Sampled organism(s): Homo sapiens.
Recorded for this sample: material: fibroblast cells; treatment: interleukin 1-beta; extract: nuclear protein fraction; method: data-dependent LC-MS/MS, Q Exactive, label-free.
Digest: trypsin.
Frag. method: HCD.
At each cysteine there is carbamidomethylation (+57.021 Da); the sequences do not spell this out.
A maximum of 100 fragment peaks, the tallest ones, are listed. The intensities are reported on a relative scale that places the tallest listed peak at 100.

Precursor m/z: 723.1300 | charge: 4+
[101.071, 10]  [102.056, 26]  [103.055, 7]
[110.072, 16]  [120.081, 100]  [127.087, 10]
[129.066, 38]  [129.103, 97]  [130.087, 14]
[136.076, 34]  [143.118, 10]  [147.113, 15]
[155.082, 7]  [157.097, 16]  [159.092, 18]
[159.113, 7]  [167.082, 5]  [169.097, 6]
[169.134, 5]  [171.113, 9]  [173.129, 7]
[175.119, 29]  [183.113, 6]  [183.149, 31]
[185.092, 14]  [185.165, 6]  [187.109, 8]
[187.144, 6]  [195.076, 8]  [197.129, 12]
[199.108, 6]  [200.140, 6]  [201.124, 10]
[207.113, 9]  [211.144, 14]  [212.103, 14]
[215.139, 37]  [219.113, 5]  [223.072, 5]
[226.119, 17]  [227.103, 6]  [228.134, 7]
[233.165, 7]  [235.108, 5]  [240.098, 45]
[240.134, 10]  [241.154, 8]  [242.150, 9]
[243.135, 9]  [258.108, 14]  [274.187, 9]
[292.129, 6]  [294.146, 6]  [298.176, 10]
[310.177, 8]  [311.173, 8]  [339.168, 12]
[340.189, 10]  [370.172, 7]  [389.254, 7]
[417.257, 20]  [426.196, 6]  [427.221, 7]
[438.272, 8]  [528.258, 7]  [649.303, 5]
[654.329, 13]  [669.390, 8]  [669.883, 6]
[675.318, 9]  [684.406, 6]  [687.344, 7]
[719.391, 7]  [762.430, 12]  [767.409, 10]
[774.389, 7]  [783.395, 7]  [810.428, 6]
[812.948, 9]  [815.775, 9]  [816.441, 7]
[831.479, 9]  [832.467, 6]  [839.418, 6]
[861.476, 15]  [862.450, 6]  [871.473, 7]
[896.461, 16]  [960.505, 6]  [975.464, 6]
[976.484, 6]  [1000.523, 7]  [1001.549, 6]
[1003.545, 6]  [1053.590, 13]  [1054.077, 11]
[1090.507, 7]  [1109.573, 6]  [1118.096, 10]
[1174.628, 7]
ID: EQVSPLETTLEKFQQEKEELINKK at M+1
Posterior probability: 0.50
Alternatives: EQVSPLETTLEKFQQ[Deamidated]EKEELINKK (0.20); EQVSPLETTLEKFQ[Deamidated]QEKEELINKK (0.20); anything else (0.10)
Protein match: DNA repair protein RAD50 (RAD50, Q92878)
Position in protein: 910-933
Organism: Homo sapiens
Precursor neutral mass: 2888.491 Da (M+1 peak)
Labelled peaks (first sequence):
120.081 → F immonium
129.103 → y1-H2O
240.098 → b2-H2O
102.056 → a1
147.113 → y1
130.087 → y1-NH3
258.108 → b2
1053.590 → y17 2+
339.168 → b3-H2O
101.071 → Q immonium
298.176 → SPL internal
767.409 → y12 2+
1118.096 → y18 2+
340.189 → PLE internal
815.775 → y20 3+
831.479 → y13 2+
783.395 → b7
389.254 → y3
427.221 → SPLE internal
1174.628 → y19 2+
1109.573 → y18-NH3 2+
426.196 → b4-H2O